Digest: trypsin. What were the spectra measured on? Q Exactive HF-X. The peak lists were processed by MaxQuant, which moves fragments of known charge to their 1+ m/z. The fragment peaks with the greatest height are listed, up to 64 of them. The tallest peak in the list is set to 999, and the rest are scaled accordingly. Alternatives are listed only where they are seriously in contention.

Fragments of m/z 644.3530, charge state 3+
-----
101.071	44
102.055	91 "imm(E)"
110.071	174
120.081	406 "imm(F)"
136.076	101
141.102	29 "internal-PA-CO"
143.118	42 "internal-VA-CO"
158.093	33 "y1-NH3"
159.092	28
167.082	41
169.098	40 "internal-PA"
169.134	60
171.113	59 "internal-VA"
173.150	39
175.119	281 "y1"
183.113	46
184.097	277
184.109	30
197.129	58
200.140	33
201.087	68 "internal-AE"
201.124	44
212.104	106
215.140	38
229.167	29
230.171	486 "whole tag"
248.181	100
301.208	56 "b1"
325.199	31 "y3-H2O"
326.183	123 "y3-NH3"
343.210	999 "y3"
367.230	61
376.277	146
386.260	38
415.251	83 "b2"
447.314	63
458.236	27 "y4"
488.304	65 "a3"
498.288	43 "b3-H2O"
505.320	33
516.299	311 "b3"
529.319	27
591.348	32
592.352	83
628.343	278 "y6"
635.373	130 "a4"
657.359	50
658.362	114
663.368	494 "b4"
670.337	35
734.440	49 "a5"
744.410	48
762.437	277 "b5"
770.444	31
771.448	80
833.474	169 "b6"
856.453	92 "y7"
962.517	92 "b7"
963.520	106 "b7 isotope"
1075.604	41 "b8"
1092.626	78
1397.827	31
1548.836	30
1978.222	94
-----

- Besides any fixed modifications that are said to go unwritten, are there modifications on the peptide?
  Yes, record a TMT 6/10/11-plex tag on the N-terminus and succinylation on K9.

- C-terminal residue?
  Residue: arginine (R).

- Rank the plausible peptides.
  (tmt)-ANTFVAELK(succ)GLDPAR [fairly confident]

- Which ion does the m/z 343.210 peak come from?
  m/z 343.210 is y3: the last 3 residues (PAR), charge 1+.

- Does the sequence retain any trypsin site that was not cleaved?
  The peptide contains none.

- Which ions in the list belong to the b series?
  b1, b2, b3, b4, b5, b6, b7 and b8.

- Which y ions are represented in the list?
  y1, y3, y4, y6 and y7.